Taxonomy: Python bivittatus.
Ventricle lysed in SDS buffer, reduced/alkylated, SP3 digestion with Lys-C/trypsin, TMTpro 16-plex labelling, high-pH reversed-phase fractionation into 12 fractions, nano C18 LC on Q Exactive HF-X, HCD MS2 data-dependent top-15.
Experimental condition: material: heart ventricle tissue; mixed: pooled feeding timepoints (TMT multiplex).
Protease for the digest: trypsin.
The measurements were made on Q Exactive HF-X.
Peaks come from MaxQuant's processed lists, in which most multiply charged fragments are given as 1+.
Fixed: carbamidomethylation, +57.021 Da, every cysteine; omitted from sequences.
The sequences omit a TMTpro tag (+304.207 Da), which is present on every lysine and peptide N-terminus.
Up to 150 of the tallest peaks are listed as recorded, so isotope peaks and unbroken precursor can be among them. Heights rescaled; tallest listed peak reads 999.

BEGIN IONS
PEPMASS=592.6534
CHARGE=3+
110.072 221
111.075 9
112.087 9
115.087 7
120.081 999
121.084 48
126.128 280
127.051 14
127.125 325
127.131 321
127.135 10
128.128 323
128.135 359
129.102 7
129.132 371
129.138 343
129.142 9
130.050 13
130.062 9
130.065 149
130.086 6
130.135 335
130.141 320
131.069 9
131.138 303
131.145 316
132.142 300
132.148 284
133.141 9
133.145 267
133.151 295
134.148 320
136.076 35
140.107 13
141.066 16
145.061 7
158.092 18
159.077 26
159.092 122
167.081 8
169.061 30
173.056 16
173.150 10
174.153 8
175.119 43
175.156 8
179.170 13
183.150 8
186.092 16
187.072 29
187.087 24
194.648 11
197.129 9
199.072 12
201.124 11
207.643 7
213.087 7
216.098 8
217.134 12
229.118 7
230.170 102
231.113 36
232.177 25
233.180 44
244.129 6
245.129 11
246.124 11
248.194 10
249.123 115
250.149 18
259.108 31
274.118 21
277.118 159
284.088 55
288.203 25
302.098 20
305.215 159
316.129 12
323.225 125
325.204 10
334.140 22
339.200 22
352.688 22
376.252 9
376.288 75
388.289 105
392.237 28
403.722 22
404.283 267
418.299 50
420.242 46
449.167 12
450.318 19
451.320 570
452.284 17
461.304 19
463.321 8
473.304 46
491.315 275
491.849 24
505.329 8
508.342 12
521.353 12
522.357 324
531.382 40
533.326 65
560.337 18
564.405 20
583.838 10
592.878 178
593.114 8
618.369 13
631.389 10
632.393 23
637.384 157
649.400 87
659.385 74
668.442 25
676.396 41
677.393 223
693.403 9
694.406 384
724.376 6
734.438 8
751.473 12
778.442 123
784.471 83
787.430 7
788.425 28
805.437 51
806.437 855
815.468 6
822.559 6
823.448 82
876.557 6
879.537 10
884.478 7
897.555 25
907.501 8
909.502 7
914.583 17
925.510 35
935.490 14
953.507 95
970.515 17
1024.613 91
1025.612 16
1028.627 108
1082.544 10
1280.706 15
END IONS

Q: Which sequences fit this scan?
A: VSWEFEGDAK [almost certain, 99%]

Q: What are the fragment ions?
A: 451.320 is y1+ +K, 522.357 is y2+ +A, 637.384 is y3+ +D, 694.406 is y4+ +G, 823.448 is y5+ +E, 970.515 is y6+ +F, 404.283 is b1+ +V, 491.315 is b2+ +S, 677.393 is b3+ +W, 806.437 is b4+ +E, 953.507 is b5+ +F, 1082.544 is b6+ +E, 505.329 is y2-NH3+, 676.396 is y4-H2O+, 805.437 is y5-H2O+, 473.304 is b2-H2O+, 659.385 is b3-H2O+, 788.425 is b4-H2O+, 935.490 is b5-H2O+, 376.288 is a1+, 463.321 is a2+, 649.400 is a3+, 778.442 is a4+, 925.510 is a5+, 145.061 is int. GD-CO, 159.077 is int. EG-CO, 169.061 is int. EG-H2O, 173.056 is int. GD, 187.072 is int. EG, 246.124 is int. SW-CO, 249.123 is int. EF-CO, 259.108 is int. EF-H2O, 274.118 is int. SW, 277.118 is int. EF, 284.088 is int. EGD-H2O, 302.098 is int. EGD, 316.129 is int. WE, 334.140 is int. FEG, 449.167 is int. FEGD, 120.081 is imm F, 159.092 is imm W, 305.215 is cleaved tag, 126.128 is reporter ion, 127.125 is reporter ion, 127.131 is reporter ion, 127.135 is reporter ion, 128.128 is reporter ion, 128.135 is reporter ion, 129.132 is reporter ion, 129.138 is reporter ion, 129.142 is reporter ion, 130.135 is reporter ion, 130.141 is reporter ion, 131.138 is reporter ion, 131.145 is reporter ion, 132.142 is reporter ion, 132.148 is reporter ion, 133.141 is reporter ion, 133.145 is reporter ion, 133.151 is reporter ion, 134.148 is reporter ion, 121.084 is imm F isotope

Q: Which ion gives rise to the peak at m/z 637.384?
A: You are looking at y3+ at m/z 637.384, which corresponds to the last 3 residues (DAK), charge 1+.

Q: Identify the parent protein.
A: Titin (TTN, A0A9F5I8Y1), residues 15138 to 15147.